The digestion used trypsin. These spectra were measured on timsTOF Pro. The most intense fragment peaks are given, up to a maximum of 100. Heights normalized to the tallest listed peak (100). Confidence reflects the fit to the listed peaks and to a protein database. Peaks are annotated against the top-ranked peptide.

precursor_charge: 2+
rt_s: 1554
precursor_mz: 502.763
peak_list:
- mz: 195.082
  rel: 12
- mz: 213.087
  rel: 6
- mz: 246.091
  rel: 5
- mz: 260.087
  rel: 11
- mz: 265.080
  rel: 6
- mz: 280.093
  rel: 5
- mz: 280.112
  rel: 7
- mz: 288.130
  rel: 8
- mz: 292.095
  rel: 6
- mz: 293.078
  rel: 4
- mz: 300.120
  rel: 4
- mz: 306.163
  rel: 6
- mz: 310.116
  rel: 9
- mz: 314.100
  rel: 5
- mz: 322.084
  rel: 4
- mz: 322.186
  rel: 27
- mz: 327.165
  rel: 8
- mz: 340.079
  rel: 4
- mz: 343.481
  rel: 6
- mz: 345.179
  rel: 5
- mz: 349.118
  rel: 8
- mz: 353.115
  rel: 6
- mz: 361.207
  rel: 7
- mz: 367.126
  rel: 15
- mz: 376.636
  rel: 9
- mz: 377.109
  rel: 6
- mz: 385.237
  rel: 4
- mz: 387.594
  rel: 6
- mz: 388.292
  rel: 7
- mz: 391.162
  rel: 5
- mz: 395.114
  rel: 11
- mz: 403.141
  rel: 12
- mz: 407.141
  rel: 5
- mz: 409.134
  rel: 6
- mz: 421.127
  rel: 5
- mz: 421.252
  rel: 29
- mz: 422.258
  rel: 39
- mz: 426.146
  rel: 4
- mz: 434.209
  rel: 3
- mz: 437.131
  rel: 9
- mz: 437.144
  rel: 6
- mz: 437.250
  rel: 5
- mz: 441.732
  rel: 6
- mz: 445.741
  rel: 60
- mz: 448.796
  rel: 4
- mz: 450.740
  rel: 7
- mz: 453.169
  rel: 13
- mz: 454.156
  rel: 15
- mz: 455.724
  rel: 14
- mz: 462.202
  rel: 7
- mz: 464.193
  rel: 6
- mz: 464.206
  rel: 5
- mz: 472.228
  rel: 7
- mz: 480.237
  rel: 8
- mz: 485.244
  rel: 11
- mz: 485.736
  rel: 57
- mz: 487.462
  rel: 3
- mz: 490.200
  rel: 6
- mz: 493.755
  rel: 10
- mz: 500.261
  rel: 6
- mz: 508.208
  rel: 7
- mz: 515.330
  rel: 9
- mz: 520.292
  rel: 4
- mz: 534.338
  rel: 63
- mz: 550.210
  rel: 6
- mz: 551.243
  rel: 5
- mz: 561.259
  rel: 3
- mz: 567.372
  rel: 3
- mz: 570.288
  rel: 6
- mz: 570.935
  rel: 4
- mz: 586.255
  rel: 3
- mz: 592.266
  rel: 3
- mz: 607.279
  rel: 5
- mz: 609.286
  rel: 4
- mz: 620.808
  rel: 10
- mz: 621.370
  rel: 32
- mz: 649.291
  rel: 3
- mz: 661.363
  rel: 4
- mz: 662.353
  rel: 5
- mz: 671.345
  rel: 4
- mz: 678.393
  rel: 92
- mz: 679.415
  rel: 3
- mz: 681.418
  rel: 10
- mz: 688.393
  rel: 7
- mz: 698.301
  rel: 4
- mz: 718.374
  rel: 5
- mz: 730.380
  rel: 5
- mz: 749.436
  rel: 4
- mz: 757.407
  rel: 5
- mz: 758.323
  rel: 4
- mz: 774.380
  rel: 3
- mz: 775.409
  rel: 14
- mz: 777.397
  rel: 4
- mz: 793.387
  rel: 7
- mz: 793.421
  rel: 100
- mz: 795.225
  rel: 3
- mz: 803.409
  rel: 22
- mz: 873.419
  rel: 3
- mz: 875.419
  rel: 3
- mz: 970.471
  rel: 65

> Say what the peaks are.
y2 +FR (322.186), y3 +V (421.252), y4 +I (534.338), y5 +S (621.370), y6 +G (678.393), y7 +D (793.421), y8^2 +P (445.741), y6-17 (661.363), y7-18 (775.409), b4-17 (367.126), b5-18 (453.169), b5-17 (454.156), p-18^2 (493.755), int PD (213.087), int DGS (260.087)

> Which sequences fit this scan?
NPDGSIVFR, probability 0.99